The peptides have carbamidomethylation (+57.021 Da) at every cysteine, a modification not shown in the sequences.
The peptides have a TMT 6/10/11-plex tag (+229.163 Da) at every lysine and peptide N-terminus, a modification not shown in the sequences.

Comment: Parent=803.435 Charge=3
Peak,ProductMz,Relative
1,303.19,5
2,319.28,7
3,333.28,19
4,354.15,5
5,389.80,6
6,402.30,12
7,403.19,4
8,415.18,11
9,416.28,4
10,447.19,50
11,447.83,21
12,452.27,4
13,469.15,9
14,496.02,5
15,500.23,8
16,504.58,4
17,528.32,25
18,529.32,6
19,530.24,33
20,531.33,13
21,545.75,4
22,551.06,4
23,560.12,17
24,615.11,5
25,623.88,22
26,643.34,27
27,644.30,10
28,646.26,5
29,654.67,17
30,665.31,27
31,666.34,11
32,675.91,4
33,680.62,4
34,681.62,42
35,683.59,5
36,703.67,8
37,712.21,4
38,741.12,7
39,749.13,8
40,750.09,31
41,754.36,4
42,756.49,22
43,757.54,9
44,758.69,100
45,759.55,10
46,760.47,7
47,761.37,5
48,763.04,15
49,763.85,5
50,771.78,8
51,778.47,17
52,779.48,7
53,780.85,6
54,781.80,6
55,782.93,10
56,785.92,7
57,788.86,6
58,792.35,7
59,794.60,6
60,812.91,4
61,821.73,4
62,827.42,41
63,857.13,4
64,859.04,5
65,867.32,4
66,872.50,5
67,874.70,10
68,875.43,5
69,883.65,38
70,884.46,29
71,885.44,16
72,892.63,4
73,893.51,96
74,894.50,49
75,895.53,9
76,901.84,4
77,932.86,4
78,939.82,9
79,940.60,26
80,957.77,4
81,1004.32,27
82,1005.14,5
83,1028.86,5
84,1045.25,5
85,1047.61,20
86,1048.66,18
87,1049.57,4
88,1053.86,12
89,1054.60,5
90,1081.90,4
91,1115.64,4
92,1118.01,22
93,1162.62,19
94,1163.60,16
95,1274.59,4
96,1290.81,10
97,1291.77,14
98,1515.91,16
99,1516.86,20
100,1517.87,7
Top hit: GQIHLDPQQDYQLLQVQR
Estimated probability: 0.99
Chemical formula: C103[13C]4H171N30[15N]O32
Intensity explained: 63%
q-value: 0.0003
Protein's organism: Homo sapiens
Measured neutral mass: 2407.283 Da
Order not shown by the fragments: G1-Q2, P7-Q8
Identified fragments:
303.19: y2
333.28: b4++
389.80: b5++
402.30: y3
403.19: y3 isotope
415.18: b2
416.28: b2 isotope
447.19: b6++
500.23: a3
528.32: b3
529.32: b3 isotope
530.24: y4
531.33: y4 isotope
560.12: b8++
623.88: b9++
643.34: y5
644.30: y5 isotope
665.31: b4
666.34: b4 isotope
681.62: b10++
756.49: y6
757.54: y6 isotope
758.69: y12++
763.04: b11++
778.47: b5
779.48: b5 isotope
872.50: y14++
875.43: b6-H2O
883.65: b13++
893.51: b6
894.50: b6 isotope
939.82: b14++
1004.32: b15++
1047.61: y8
1053.86: b16++
1118.01: b17++
1162.62: y9
1163.60: y9 isotope
1290.81: y10
1515.91: y12

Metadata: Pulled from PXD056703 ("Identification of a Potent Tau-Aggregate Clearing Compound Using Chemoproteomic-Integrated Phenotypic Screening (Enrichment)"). Origin (species): Homo sapiens. Live SH-SY5Y cells treated with probe (5 µM) ± competitor (25 µM) 30 min; lysis, CuAAC click to biotin-azide, MeOH/CHCl3 precipitation, reduction/alkylation, streptavidin enrichment, on-bead trypsin digestion, TMT labelling, fractionation; Orbitrap Fusion Lumos. Conditions of this sample: strain: SH-SY5Y; material: cell lysate; extract: streptavidin enrichment of probe-labelled proteins. Protein cleavage by trypsin. These are CID spectra acquired on Orbitrap Fusion Lumos. Expect fragment mass errors of up to 0.5 m/z.